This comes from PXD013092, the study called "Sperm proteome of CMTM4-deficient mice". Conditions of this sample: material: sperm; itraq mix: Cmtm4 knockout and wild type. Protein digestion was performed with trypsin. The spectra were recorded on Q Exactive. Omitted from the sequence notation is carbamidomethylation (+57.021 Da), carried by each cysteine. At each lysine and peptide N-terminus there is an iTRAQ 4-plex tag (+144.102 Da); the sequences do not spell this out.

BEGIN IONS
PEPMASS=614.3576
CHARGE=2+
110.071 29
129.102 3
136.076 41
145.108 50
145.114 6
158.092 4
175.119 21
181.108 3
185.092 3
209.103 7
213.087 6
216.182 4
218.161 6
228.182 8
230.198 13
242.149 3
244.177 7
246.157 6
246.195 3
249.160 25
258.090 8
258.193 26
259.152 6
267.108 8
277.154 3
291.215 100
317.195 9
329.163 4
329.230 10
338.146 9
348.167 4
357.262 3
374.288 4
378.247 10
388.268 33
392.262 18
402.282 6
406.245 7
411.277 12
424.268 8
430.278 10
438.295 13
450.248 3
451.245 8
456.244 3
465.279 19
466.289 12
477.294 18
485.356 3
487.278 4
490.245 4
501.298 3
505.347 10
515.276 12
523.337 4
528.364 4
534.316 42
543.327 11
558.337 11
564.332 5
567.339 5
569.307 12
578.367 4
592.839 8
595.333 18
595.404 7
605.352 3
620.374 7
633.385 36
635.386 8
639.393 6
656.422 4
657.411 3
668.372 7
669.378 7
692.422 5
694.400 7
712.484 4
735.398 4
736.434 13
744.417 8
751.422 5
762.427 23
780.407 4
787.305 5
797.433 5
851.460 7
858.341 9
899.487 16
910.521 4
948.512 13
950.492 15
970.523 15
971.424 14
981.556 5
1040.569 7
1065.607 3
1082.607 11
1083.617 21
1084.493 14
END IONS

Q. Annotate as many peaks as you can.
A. 291.215 is y1 +K, 477.294 is y2 +W, 534.316 is y3 +G, 633.385 is y4 +V, 317.195 is y4(2+), 762.427 is y5 +E, 899.487 is y6 +H, 450.248 is y6(2+), 970.523 is y7 +A, 258.193 is b1 +L, 329.230 is b2 +A, 466.289 is b3 +H, 595.333 is b4 +E, 694.400 is b5 +V, 751.422 is b6 +G, 744.417 is y5-H2O, 230.198 is a1, 438.295 is a3, 567.339 is a4, 605.352 is precursor-H2O(2+), 338.146 is internal AHE, 110.071 is immonium H, 145.108 is cleaved tag

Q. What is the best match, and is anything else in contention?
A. LAHEVGWK
P(correct): 99%

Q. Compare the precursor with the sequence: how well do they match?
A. Error in ppm: -0.7 (calculated m/z 614.3580).